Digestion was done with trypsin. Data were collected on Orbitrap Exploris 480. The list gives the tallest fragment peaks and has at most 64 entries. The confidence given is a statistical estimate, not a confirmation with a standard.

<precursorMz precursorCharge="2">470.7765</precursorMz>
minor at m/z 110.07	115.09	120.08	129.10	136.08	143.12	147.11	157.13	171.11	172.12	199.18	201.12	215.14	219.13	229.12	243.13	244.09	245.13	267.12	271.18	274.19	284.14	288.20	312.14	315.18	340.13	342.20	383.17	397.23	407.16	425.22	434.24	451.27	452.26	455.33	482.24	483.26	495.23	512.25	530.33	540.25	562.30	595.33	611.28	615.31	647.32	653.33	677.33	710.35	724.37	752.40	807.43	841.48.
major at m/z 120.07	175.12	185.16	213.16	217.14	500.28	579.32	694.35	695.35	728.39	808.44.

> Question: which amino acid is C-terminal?
R, that is, arginine.

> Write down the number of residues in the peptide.
8 amino acid residues.

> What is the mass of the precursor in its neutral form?
Evaluating 2 × (m/z − 1.00728) gives 939.538 Da.

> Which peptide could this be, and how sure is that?
  VLLDPEVR (prob. 0.99)

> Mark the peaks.
175.12 -> y1, 185.16 -> a2, 201.12 -> LD-CO internal, 213.16 -> b2, 229.12 -> LD internal, 274.19 -> y2, 342.20 -> LLD internal, 483.26 -> y4-NH3, 500.28 -> y4, 615.31 -> y5, 728.39 -> y6, 841.48 -> y7

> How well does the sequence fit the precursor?
The m/z should be 470.7767 in theory, so the error is -0.5 ppm.

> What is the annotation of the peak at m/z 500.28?
The peak at m/z 500.28 is y4: the last 4 residues (PEVR), charge 1+.

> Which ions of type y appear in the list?
y1, y2, y4, y5, y6 and y7.